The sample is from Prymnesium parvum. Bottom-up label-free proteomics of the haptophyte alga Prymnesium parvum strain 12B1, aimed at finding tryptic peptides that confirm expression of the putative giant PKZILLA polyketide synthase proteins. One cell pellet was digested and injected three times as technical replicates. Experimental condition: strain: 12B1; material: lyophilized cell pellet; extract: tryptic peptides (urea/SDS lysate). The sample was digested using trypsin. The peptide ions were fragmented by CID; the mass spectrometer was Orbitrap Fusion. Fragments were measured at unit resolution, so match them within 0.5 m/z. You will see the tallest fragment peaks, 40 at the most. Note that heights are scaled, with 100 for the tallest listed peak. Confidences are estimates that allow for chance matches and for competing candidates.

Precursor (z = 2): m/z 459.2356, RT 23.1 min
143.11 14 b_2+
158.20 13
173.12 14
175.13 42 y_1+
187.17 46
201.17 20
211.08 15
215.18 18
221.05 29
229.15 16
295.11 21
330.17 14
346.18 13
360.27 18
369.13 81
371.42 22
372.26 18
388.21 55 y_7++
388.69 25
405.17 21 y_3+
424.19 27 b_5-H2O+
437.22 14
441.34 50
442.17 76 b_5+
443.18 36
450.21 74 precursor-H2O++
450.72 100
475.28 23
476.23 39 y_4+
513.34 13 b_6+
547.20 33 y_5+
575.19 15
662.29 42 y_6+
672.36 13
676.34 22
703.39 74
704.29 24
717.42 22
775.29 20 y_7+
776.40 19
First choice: AAIDAATER
Posterior probability: 99%
Modified residues: none | Elemental formula: C37H64N12O15 | Precursor error: -5.2 ppm | Intensity explained: 37% | Organism: Prymnesium parvum | Measured neutral mass: 916.457 Da | Order not fixed by the main ion series: T7-E8